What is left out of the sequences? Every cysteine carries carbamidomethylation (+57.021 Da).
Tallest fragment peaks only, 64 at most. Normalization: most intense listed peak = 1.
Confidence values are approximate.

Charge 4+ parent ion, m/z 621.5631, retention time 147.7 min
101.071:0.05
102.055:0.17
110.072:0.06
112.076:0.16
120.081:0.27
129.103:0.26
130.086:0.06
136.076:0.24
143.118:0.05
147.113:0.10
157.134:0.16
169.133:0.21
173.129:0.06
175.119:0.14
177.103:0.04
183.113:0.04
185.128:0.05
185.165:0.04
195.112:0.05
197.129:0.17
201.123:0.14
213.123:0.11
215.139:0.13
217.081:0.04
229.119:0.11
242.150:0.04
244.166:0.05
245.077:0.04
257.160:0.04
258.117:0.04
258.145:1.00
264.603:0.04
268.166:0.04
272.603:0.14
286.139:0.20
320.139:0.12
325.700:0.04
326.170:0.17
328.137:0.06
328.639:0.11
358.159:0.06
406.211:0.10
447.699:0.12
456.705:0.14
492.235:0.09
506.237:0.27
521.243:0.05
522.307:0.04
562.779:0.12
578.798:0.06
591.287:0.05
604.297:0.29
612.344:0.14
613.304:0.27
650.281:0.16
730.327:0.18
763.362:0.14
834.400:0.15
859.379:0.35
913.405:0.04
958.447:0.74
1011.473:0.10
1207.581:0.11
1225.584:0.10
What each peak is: [(147.113, "y1"), (406.211, "y3"), (521.243, "y4"), (650.281, "y5"), (763.362, "y6"), (834.400, "y7"), (456.705, "b7^2+"), (1011.473, "b8"), (506.237, "b8^2+"), (562.779, "b9^2+"), (1225.584, "b10"), (613.304, "b10^2+"), (129.103, "y1-18"), (130.086, "y1-17"), (257.160, "y2-18"), (258.145, "y2-17"), (447.699, "b7-18^2+"), (1207.581, "b10-18"), (604.297, "b10-18^2+"), (326.170, "int(PVE)"), (358.159, "int(IED)"), (101.071, "immonium Q"), (102.055, "immonium E"), (110.072, "immonium H")]
Ranked matches:
#1 VCHREETVLTPVEVAIEDMQK (prob. 99%)
Modifications: only the fixed ones; Calculated mass: 2482.2196 Da; Bonds covered: 10 of 20; Stretches of unproven order: V1-T7, P11-V14, M19-Q20

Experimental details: Sample organism: Homo sapiens. Sample conditions: strain: HUVEC (primary human umbilical vein endothelial cells); material: endothelial cells; treatment: interleukin 1-beta; extract: nuclear protein fraction; method: label-free DDA, Q Exactive. Enzyme used for proteolysis: trypsin. Method used for fragmentation: HCD.